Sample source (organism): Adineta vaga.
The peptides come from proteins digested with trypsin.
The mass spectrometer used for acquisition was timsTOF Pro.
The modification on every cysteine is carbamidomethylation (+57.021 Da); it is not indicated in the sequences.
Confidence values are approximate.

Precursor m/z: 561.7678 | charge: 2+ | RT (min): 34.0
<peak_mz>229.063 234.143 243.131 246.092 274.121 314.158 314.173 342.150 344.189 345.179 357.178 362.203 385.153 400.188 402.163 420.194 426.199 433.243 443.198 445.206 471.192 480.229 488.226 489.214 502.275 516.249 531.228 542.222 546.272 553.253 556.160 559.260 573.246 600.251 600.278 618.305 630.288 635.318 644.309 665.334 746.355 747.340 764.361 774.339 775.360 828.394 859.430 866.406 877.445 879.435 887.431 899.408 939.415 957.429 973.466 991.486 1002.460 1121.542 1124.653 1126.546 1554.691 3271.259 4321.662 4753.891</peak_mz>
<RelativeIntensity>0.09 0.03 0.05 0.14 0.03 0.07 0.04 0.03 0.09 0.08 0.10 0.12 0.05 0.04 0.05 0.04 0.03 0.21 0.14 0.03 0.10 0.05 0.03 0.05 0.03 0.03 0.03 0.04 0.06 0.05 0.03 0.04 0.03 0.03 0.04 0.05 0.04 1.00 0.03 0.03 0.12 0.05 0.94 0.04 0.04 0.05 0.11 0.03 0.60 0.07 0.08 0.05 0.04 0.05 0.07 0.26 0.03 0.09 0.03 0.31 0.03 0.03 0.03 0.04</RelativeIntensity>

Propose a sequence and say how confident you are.
MNLEAMAQSK
Probability: 99%

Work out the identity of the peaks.
635.318  y6
764.361  y7
877.445  y8
991.486  y9
433.243  y4
246.092  b2
362.203  y3
746.355  y7-18
859.430  y8-18
471.192  b4-17
357.178  NLE internal
229.063  b2-17
344.189  y3-18
345.179  y3-17
973.466  y9-18
546.272  y5-18
747.340  y7-17
553.253  parent-17^2
559.260  b5
314.173  LEA internal
542.222  b5-17
488.226  b4
342.150  b3-17
234.143  y2
274.121  AMA internal

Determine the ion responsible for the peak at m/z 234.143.
The ion y2 gives the peak at m/z 234.143; it corresponds to the last 2 residues (SK), charge 1+.